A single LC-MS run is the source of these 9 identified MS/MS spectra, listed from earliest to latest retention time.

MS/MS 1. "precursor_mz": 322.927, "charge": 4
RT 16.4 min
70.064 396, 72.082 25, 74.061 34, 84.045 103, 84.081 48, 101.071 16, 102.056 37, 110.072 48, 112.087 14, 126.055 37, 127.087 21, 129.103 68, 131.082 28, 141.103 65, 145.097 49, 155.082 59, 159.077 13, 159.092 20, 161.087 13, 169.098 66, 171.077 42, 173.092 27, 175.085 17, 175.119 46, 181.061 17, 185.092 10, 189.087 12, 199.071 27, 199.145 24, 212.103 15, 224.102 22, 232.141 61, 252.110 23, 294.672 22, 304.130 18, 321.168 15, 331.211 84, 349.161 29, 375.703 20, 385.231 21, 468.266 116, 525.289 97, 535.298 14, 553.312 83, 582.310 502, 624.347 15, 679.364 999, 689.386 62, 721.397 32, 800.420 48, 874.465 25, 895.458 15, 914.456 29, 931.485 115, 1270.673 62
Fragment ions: 175.119 [y1], 294.672 [y4^2+], 689.386 [y5], 874.465 [y7], 931.485 [y8], 385.231 [y3-NH3], 800.420 [y6-NH3], 914.456 [y8-NH3], 212.103 [b2-H2O], 101.071 [a1], 74.061 [Imm-T], 84.045 [Imm-Q-NH3], 84.081 [Imm-K-NH3], 112.087 [Imm-R-NH3], 159.092 [Imm-W]
Top candidate: QTKGGQTWARR [near certain]
Calculated monoisotopic mass: 1287.6796 Da
Backbone bonds with an ion: 5 of 10
Protein match: Sodium/potassium/calcium exchanger 5 (SLC24A5, Q71RS6)
Taxon: Homo sapiens
Precursor neutral mass: 1287.679 Da
Stretches of unproven order: Q1-K3, G5-Q6, W8-R10

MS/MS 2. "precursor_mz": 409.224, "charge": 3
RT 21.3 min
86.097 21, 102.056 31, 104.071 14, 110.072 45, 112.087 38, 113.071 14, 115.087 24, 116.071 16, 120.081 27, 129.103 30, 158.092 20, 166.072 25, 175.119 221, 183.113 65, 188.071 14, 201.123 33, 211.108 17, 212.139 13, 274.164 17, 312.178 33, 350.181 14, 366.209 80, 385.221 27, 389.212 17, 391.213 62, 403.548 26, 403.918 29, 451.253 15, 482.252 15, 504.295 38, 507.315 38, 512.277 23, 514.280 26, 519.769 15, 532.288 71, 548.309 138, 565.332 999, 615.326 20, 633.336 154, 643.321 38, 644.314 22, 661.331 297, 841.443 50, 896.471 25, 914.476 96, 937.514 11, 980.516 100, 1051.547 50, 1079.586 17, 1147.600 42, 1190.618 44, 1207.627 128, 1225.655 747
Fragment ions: 175.119 [y1], 312.178 [y2], 565.332 [y4], 841.443 [y6], 366.209 [y8^3+], 385.221 [b3], 532.288 [b4], 661.331 [b5], 914.476 [b7], 1051.547 [b8], 158.092 [y1-NH3], 451.253 [y3-NH3], 548.309 [y4-NH3], 980.516 [y7-NH3], 1079.586 [y8-NH3], 211.108 [b2-H2O], 514.280 [b4-H2O], 643.321 [b5-H2O], 896.471 [b7-H2O], 102.056 [a1], 201.123 [a2], 504.295 [a4], 633.336 [a5], 403.548 [precursor-NH3^3+], 1225.655 [precursor], 110.072 [Imm-H], 112.087 [Imm-R-NH3], 120.081 [Imm-F]
Top candidate: EVRFEPRHR [near certain]
Calculated monoisotopic mass: 1224.6476 Da
Backbone bonds with an ion: 6 of 8
Protein match: Refilin-B (RFLNB, Q8N5W9)
Taxon: Homo sapiens
Precursor neutral mass: 1224.650 Da
Stretches of unproven order: V2-R3, P6-R7

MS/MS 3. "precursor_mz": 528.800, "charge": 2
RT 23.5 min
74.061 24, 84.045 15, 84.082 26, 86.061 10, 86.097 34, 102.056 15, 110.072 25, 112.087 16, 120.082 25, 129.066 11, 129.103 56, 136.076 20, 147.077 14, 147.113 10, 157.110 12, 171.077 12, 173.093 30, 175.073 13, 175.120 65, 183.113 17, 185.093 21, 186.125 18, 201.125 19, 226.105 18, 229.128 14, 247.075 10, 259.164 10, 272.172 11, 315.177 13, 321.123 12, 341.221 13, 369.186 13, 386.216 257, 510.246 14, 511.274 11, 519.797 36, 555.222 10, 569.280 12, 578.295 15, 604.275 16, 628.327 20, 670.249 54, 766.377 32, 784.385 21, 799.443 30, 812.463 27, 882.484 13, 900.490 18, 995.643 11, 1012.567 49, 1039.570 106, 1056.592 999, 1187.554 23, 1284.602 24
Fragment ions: 175.120 [y1], 799.443 [y8], 900.490 [y9], 882.484 [b9], 157.110 [y1-H2O], 229.128 [y2-NH3], 519.797 [precursor-H2O^2+], 1056.592 [precursor], 74.061 [Imm-T], 86.097 [Imm-L/I], 112.087 [Imm-R-NH3]
Top candidate: RTPSNLAAAR [very likely]
Calculated monoisotopic mass: 1055.5836 Da
Backbone bonds with an ion: 3 of 9
Protein match: Protein polybromo-1 (PBRM1, Q86U86)
Taxon: Homo sapiens
Precursor neutral mass: 1055.585 Da
Stretches of unproven order: P3-A9

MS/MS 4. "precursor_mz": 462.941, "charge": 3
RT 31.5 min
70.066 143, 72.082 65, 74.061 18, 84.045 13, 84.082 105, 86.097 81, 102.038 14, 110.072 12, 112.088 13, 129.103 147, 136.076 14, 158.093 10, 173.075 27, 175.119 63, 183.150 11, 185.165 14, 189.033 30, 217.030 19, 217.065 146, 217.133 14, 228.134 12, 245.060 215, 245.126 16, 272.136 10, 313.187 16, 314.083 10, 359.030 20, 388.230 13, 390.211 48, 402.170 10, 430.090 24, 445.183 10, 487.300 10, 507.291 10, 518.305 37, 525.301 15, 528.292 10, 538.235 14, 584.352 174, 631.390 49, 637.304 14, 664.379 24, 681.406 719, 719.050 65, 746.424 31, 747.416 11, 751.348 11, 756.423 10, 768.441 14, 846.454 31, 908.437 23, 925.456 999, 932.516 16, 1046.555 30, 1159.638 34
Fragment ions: 175.119 [y1], 390.211 [y3], 518.305 [y4], 631.390 [y5], 746.424 [y6], 932.516 [y8], 1046.555 [y9], 1159.638 [y10], 756.423 [b7], 158.093 [y1-NH3], 245.126 [y2-NH3], 525.301 [b5-NH3], 72.082 [Imm-V], 84.045 [Imm-Q-NH3], 84.082 [Imm-K-NH3], 86.097 [Imm-L/I], 112.088 [Imm-R-NH3]
Top candidate: KVINSVDIKQSR [very likely]
Calculated monoisotopic mass: 1385.7991 Da
Backbone bonds with an ion: 8 of 11
Protein match: WD repeat-containing protein 1 (WDR1, O75083)
Taxon: Homo sapiens
Precursor neutral mass: 1385.801 Da
Stretches of unproven order: K1-V2, S5-V6, Q10-S11

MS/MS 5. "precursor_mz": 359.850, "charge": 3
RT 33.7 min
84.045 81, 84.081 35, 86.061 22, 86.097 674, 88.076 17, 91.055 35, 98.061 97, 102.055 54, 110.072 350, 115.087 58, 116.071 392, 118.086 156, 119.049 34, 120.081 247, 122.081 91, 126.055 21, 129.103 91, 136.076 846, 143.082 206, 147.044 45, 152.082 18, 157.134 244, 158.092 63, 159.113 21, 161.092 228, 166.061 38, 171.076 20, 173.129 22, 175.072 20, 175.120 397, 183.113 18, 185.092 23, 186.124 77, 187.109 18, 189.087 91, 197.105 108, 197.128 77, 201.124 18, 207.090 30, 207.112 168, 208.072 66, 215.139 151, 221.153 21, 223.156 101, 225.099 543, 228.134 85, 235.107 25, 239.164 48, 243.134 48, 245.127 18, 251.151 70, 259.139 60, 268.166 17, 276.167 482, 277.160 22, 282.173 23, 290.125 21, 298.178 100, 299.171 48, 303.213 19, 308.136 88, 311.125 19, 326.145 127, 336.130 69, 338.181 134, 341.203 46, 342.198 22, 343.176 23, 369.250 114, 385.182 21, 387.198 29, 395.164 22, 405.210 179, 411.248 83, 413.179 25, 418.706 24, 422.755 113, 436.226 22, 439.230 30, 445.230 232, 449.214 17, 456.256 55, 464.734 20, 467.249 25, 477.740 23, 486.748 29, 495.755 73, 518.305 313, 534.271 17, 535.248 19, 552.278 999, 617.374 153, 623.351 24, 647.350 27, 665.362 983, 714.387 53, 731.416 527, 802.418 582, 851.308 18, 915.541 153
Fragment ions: 175.120 [y1], 276.167 [y2], 405.210 [y3], 552.278 [y4], 665.362 [y5], 802.418 [y6], 445.230 [y7^2+], 495.755 [y8^2+], 189.087 [b2], 413.179 [b4], 207.090 [b4^2+], 158.092 [y1-NH3], 259.139 [y2-NH3], 387.198 [y3-H2O], 534.271 [y4-H2O], 535.248 [y4-NH3], 647.350 [y5-H2O], 436.226 [y7-H2O^2+], 486.748 [y8-H2O^2+], 171.076 [b2-H2O], 395.164 [b4-H2O], 161.092 [a2], 385.182 [a4], 197.105 [internal SH-CO], 223.156 [internal HI-CO], 225.099 [internal SH], 251.151 [internal HI], 308.136 [internal TSH-H2O], 326.145 [internal TSH], 338.181 [internal SHI], 439.230 [internal TSHI], 84.045 [Imm-E-H2O], 86.097 [Imm-L/I], 102.055 [Imm-E], 110.072 [Imm-H], 120.081 [Imm-F]
Top candidate: STSHIFETR [near certain]
Calculated monoisotopic mass: 1076.5251 Da
Backbone bonds with an ion: 8 of 8
Protein match: Proteasome activator complex subunit 4 (PSME4, Q14997)
Taxon: Homo sapiens
Precursor neutral mass: 1076.528 Da
Stretches of unproven order: none

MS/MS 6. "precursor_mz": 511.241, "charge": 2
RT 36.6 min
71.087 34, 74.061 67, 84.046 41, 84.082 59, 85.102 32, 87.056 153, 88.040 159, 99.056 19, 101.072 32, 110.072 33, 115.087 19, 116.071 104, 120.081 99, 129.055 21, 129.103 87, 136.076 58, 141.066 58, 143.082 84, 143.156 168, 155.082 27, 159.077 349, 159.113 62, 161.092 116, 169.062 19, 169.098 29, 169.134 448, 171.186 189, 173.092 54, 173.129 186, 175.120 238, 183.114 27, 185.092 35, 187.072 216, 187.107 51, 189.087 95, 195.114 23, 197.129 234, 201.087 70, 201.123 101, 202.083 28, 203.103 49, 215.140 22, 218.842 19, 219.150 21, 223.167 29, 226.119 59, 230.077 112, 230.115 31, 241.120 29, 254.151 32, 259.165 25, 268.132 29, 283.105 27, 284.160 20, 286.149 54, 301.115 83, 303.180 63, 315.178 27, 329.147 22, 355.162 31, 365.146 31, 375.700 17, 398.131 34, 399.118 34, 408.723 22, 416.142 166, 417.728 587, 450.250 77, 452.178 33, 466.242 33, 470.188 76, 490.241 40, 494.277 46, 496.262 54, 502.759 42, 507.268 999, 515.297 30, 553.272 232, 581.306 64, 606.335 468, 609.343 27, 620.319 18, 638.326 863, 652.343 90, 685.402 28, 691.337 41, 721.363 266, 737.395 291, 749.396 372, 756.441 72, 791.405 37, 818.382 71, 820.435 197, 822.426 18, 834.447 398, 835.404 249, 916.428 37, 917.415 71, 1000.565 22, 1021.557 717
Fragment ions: 175.120 [y1], 303.180 [y2], 450.250 [y3], 507.268 [y4], 606.335 [y5], 721.363 [y6], 835.404 [y7], 187.072 [b2], 301.115 [b3], 416.142 [b4], 286.149 [y2-NH3], 490.241 [y4-NH3], 818.382 [y7-NH3], 169.062 [b2-H2O], 283.105 [b3-H2O], 398.131 [b4-H2O], 399.118 [b4-NH3], 88.040 [a1], 159.077 [a2], 329.147 [internal NDV], 84.046 [Imm-Q-NH3], 87.056 [Imm-N], 101.072 [Imm-Q], 120.081 [Imm-F]
Top candidate: DANDVGFQR [near certain]
Calculated monoisotopic mass: 1020.4625 Da
Backbone bonds with an ion: 7 of 8
Protein match: UDP-GalNAc:beta-1,3-N-acetylgalactosaminyltransferase 2 (B3GALNT2, Q8NCR0)
Taxon: Homo sapiens
Precursor neutral mass: 1020.467 Da
Stretches of unproven order: D1-A2

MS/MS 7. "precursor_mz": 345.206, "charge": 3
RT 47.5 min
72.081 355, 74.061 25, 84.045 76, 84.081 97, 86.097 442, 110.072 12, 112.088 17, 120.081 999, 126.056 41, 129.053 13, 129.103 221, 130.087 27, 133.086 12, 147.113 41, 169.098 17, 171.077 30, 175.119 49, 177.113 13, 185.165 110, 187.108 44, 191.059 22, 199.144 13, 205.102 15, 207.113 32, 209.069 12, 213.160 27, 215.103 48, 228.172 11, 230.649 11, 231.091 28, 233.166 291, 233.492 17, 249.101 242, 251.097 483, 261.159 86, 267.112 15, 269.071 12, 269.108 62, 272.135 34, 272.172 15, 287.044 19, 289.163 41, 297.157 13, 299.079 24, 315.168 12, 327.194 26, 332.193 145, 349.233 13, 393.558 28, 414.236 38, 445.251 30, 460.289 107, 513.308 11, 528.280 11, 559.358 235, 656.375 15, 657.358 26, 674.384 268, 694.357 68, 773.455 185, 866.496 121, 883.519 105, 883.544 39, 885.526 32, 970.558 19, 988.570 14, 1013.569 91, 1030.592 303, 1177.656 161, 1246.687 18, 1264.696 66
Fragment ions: 147.113 [y1], 74.061 [y1^2+], 332.193 [y3], 460.289 [y4], 230.649 [y4^2+], 559.358 [y5], 674.384 [y6], 261.159 [b2], 773.455 [b7], 129.103 [y1-H2O], 130.087 [y1-NH3], 315.168 [y3-NH3], 656.375 [y6-H2O], 657.358 [y6-NH3], 233.166 [a2], 185.165 [internal IV-CO], 187.108 [internal VD-CO], 213.160 [internal IV], 215.103 [internal VD], 228.172 [internal VK], 414.236 [internal DVKA], 72.081 [Imm-V], 84.081 [Imm-K-NH3], 86.097 [Imm-L/I], 120.081 [Imm-F]
Top candidate: FIVDVKANK [near certain]
Calculated monoisotopic mass: 1032.5968 Da
Backbone bonds with an ion: 7 of 8
Protein match: Large ribosomal subunit protein uL23 (RPL23A, P62750)
Taxon: Homo sapiens
Precursor neutral mass: 1032.596 Da
Stretches of unproven order: F1-I2

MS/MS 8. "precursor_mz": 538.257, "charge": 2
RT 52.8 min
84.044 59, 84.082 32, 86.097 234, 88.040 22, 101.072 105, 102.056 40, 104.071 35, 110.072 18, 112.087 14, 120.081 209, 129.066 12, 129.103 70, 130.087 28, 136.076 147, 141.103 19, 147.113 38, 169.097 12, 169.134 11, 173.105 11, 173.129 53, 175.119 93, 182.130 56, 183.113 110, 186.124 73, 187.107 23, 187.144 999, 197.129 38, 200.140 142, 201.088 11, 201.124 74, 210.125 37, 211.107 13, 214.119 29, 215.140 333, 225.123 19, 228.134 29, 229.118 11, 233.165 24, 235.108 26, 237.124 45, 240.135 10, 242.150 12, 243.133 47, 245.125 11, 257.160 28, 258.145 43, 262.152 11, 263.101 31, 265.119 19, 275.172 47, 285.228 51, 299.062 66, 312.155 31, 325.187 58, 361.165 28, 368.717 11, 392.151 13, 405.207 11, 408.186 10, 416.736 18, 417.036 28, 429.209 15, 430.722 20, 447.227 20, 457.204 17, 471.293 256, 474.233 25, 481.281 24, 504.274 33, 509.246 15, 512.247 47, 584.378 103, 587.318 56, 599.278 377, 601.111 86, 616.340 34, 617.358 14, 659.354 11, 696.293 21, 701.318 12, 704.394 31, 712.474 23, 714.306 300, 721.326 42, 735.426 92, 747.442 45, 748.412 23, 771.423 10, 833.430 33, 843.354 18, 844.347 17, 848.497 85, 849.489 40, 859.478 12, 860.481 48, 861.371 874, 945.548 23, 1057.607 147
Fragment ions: 175.119 [y1], 262.152 [y2], 512.247 [y4], 599.278 [y5], 714.306 [y6], 861.371 [y7], 215.140 [b2], 245.125 [y2-NH3], 408.186 [y3-NH3], 696.293 [y6-H2O], 844.347 [y7-NH3], 197.129 [b2-H2O], 187.144 [a2], 235.108 [internal FD-CO], 263.101 [internal FD], 86.097 [Imm-L/I], 88.040 [Imm-D], 112.087 [Imm-R-NH3], 120.081 [Imm-F], 136.076 [Imm-Y]
Top candidate: TLFDSSYSR [near certain]
Calculated monoisotopic mass: 1074.4982 Da
Backbone bonds with an ion: 6 of 8
Precursor neutral mass: 1074.499 Da
Stretches of unproven order: T1-L2, S6-Y7

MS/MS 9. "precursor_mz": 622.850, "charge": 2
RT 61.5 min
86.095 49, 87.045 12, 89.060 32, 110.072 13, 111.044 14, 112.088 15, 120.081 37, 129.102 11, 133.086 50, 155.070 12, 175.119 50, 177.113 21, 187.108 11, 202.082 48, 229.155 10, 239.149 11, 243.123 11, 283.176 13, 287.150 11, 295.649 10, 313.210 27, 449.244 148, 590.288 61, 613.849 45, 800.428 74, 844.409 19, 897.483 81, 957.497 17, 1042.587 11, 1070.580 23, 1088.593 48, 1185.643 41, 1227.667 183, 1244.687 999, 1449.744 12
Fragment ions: 175.119 [y1], 1088.593 [y9], 844.409 [b7], 957.497 [b8], 1070.580 [b9], 1042.587 [a9], 613.849 [precursor-H2O^2+], 1244.687 [precursor], 86.095 [Imm-L/I], 112.088 [Imm-R-NH3]
Top candidate: RPWSGPYILR [very likely]
Calculated monoisotopic mass: 1243.6826 Da
Backbone bonds with an ion: 4 of 9
Protein match: L-dopachrome tautomerase (DCT, P40126)
Taxon: Homo sapiens
Precursor neutral mass: 1243.685 Da
Stretches of unproven order: P2-Y7

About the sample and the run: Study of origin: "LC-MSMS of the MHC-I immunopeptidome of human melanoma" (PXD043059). Organism: Homo sapiens. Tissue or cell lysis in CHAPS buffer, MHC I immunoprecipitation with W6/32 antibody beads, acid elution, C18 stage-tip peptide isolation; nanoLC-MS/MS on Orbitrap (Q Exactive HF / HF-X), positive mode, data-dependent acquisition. Recorded for this sample: extract: MHC class I immunoprecipitated peptides. Undigested sample; no protease applied.